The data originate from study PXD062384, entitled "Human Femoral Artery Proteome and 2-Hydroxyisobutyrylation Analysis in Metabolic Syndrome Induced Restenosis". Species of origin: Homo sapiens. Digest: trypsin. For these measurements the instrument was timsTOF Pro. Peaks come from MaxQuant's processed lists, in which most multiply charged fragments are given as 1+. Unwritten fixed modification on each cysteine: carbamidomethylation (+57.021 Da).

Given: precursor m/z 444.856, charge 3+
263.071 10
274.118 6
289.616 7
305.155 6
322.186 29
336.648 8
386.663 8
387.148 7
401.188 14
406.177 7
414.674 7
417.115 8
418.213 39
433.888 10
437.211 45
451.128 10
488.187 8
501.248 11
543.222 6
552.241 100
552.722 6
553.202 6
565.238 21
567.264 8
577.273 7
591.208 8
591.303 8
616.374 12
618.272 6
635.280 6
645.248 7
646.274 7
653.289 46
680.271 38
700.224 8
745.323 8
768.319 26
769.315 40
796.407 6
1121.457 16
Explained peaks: [(263.071, "int. M[Oxidation]D"), (274.118, "b5-H2O++"), (305.155, "y2-NH3"), (322.186, "y2"), (401.188, "b4-NH3"), (418.213, "b4"), (437.211, "y3"), (451.128, "int. GMM[Oxidation]D"), (501.248, "b5-CH4SO"), (552.241, "y4"), (565.238, "b5"), (635.280, "y5-H2O"), (653.289, "y5"), (680.271, "b6"), (768.319, "y6")]
Peptide call: KTGMM[Oxidation]DTDDFR
Estimated probability: 75%
Other candidates: KTGM[Oxidation]MDTDDFR, probability 25%
The fragments leave the site open.
Precursor neutral mass: 1331.546 Da